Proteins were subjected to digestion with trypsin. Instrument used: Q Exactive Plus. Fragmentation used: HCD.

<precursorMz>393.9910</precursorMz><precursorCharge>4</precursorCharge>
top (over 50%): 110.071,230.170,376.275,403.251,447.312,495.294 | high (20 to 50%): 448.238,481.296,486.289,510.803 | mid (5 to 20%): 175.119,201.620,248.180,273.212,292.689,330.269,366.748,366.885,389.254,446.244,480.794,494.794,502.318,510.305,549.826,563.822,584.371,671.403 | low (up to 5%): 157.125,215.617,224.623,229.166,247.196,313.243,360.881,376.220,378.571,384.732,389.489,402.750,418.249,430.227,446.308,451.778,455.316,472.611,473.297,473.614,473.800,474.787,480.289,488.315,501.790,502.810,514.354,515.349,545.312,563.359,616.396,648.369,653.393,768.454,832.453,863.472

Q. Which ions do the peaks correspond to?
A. y_1 = 376.275; y_2 = 447.312; y_3 = 584.371; y_3 2+ = 292.689; y_4 = 671.403; y_5 = 768.454; y_5 2+ = 384.732; y_6 2+ = 563.359; b_1 = 448.238; b_2 2+ = 403.251; b_3 2+ = 451.778; b_4 2+ = 495.294; b_5 2+ = 563.822; b_5 3+ = 376.220; y_4-H2O = 653.393; b_4-H2O 2+ = 486.289; parent-H2O 4+ = 389.489; internal K[+229.1629]P = 455.316; immonium H = 110.071; whole tag = 230.170

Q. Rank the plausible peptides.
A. [+229.1629]-W[+31.9898]K[+229.1629]PSHAK[+229.1629] 90%